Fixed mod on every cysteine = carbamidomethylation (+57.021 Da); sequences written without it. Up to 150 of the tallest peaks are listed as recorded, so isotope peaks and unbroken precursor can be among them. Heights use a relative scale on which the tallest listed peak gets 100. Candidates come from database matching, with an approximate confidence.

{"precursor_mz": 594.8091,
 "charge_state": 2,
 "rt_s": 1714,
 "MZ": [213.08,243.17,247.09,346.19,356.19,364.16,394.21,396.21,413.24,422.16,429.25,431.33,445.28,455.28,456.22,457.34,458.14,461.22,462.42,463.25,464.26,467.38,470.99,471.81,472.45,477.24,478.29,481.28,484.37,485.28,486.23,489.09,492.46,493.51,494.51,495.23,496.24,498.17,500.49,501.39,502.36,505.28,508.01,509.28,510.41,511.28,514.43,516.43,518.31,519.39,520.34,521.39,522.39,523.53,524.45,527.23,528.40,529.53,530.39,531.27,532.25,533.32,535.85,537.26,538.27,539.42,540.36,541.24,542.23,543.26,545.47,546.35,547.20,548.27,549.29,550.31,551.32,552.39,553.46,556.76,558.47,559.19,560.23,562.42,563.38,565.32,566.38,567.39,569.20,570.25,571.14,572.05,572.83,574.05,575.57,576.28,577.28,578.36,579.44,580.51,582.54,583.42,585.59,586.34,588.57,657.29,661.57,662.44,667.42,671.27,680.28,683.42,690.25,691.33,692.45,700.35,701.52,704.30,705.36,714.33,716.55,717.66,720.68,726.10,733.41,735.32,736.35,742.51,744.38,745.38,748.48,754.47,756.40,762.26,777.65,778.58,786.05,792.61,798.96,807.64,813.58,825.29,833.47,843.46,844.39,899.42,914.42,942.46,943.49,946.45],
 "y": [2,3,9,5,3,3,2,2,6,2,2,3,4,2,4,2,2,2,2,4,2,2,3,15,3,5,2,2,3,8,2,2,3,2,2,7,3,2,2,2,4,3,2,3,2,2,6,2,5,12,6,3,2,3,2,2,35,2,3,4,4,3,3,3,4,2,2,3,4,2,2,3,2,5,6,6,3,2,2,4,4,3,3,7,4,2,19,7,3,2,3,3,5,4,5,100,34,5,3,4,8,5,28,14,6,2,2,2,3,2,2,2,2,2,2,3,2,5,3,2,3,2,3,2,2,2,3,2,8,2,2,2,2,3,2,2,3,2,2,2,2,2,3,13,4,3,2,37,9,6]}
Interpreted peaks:
y2 +LD: 247.09
y3 +V: 346.19
y4 +V: 445.28
y5 +S: 532.25
y7 +DG: 704.30
y9 +IE: 946.45
b2 +NK: 243.17
b3 +I: 356.19
b4 +E: 485.28
b7 +DGS: 744.38
b8 +V: 843.46
b9 +V: 942.46
b9 2+: 471.81
b10 2+ +L: 528.40
b10-H2O 2+: 519.39
prec-H2O 2+: 585.59
b4 iso1: 486.23
y7 iso1: 705.36
b7 iso1: 745.38
b8 iso1: 844.39
b9 iso1: 943.49
Proposed peptides:
- NKIEDGSVVLD: 99%
Mods: none; Calculated mass: 1187.6034 Da; Precursor error: +0.2 ppm; Bond coverage: 8 of 10; Order taken from the database: N1-K2, D5-G6

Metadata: Experimental condition: run type: standard; material: synthetic tryptic peptide pool. Measured on Orbitrap Fusion ETD (CID). Fragment tolerance: 0.5 m/z. No biological sample was used; the peptides were synthesised.